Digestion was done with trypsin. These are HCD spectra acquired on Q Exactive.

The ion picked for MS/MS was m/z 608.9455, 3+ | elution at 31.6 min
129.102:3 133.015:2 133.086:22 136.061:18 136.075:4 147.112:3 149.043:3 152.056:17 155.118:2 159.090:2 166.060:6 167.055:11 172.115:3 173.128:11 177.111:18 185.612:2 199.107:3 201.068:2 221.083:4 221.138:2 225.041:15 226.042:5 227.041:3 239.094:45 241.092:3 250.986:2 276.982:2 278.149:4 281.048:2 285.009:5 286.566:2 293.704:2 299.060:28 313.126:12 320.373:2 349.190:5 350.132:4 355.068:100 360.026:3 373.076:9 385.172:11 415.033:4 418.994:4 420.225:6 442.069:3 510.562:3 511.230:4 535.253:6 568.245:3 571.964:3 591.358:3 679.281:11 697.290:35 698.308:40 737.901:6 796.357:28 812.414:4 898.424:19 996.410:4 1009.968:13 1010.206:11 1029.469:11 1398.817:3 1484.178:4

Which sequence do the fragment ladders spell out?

Precursor neutral mass is 1823.815 Da (m/z 608.9455, charge state 3+).

y series, read from the C-terminus, beginning at water plus a proton (19.018):
y1 147.112: +128.094 = K
y2 278.149: +131.037 = M
y3 349.190: +71.041 = A
y4 420.225: +71.035 = A
y5 535.253: +115.028 = D
y6 698.308: +163.055 = Y
y8 898.424: +200.116 = a gap consistent with L/I + S, or T + V
y9 1029.469: +131.045 = M
Last y ion to whole peptide (MH+): 795.35 = a stretch that the mass alone does not identify

b ladder (N-terminus first), start = proton (1.007):
b1 166.060: +165.053 = H with the terminal +27.99
b2 313.126: +147.066 = F
b4 511.230: +198.104 = a gap consistent with P + T
b5 568.245: +57.015 = G
b6 697.290: +129.045 = E
b7 796.357: +99.067 = V

Together the steps give (+27.99)-HF<198.104>GEVM<200.116>YDAAMK, with each open stretch written as its mass.

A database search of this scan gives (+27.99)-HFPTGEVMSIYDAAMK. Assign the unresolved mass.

- PT: calculated 198.100, observed 198.104
- SI: calculated 200.116, observed 200.116
The peptide's calculated mass is 1823.822 Da.

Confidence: fairly confident, 90%
Peak labels:
y6 698.31
b6 697.29
b7 796.36
y8 898.42
b2 313.13
y9 1029.47
internal PTGE 385.17
b6-H2O 679.28
y5 535.25
y4 420.23
b1 166.06
y3 349.19
b4 511.23
y2 278.15
Imm-Y 136.08
internal YDA 350.13
b9-H2O 996.41
b5 568.25
y1-H2O 129.10
y1 147.11